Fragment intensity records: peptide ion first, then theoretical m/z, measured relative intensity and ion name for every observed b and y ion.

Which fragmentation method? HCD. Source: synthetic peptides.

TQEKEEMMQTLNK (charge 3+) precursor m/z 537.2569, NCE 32
147.1128  42 = y(1)
230.1135  80 = b(2)
244.1292  27 = b(4) 2+
261.1557  100 = y(2)
302.1767  2 = y(5) 2+
308.6505  3 = b(5) 2+
359.1561  14 = b(3)
367.6969  7 = y(6) 2+
373.1718  8 = b(6) 2+
374.2398  36 = y(3)
438.6920  9 = b(7) 2+
475.2875  95 = y(4)
487.2511  9 = b(4)
504.2122  2 = b(8) 2+
603.3461  89 = y(5)
616.2937  14 = b(5)
626.3073  16 = y(10) 2+
690.8285  24 = y(11) 2+
734.3865  86 = y(6)
745.3363  55 = b(6)
754.8578  6 = y(12) 2+
865.4270  25 = y(7)
876.3768  49 = b(7)
994.4696  14 = y(8)
1007.4172  12 = b(8)
1123.5122  19 = y(9)

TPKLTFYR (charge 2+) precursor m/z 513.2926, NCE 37
175.1190  15 = y(1)
199.1077  8 = b(2)
327.2027  6 = b(3)
338.1823  5 = y(2)
414.2423  13 = y(6) 2+
440.2867  4 = b(4)
462.7687  18 = y(7) 2+
485.2507  12 = y(3)
541.3344  1 = b(5)
586.2984  67 = y(4)
688.4028  1 = b(6)
699.3824  100 = y(5)
827.4774  47 = y(6)
851.4662  1 = b(7)
924.5302  6 = y(7)

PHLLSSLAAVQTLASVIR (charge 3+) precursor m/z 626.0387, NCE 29
175.1190  21 = y(1)
235.1190  16 = b(2)
288.2030  8 = y(2)
348.2030  8 = b(3)
374.7213  9 = b(7) 2+
387.2714  10 = y(3)
410.2398  54 = b(8) 2+
444.2691  8 = y(8) 2+
445.7584  47 = b(9) 2+
461.2871  8 = b(4)
474.3035  36 = y(4)
495.2926  15 = b(10) 2+
545.3406  91 = y(5)
609.8457  19 = b(12) 2+
658.4246  47 = y(6)
748.4352  29 = b(7)
759.4723  82 = y(7)
819.4723  41 = b(8)
887.5309  76 = y(8)
890.5094  100 = b(9)
986.5993  9 = y(9)
989.5778  22 = b(10)

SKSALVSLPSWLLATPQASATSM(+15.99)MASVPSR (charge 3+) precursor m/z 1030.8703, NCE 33
175.1190  23 = y(1)
216.1343  8 = b(2)
359.2037  100 = y(3)
374.1945  3 = y(7) 2+
374.2034  3 = b(4)
458.2722  13 = y(4)
487.2875  11 = b(5)
545.3042  15 = y(5)
578.8217  4 = b(11) 2+
586.3559  14 = b(6)
616.3413  15 = y(6)
673.3879  7 = b(7)
727.4243  6 = b(14) 2+
747.3818  8 = y(7)
768.8609  14 = y(15) 2+
786.4720  26 = b(8)
894.4172  11 = y(8)
981.4492  15 = y(9)
1082.4969  17 = y(10)
1153.5341  7 = y(11)
1156.6361  8 = b(11)
1240.5660  15 = y(12)
1269.7201  8 = b(12)
1311.6031  10 = y(13)
1536.7145  31 = y(15)
1554.8890  7 = b(15)

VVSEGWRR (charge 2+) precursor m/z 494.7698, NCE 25
175.1190  100 = y(1)
199.1441  71 = b(2)
286.1761  19 = b(3)
287.6641  82 = y(4) 2+
395.7014  61 = y(6) 2+
415.2187  14 = b(4)
445.2356  31 = y(7) 2+
574.3209  20 = y(4)
790.3954  49 = y(6)
814.4206  51 = b(7)

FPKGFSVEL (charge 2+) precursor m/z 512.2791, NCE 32
132.1019  83 = y(1)
245.1284  11 = b(2)
261.1445  11 = y(2)
332.6763  3 = b(6) 2+
373.2234  5 = b(3)
382.2105  3 = b(7) 2+
430.2449  10 = b(4)
438.7449  3 = y(8) 2+
446.7318  4 = b(8) 2+
577.3133  12 = b(5)
664.3453  55 = b(6)
763.4138  100 = b(7)
779.4298  10 = y(7)
876.4825  12 = y(8)
892.4564  55 = b(8)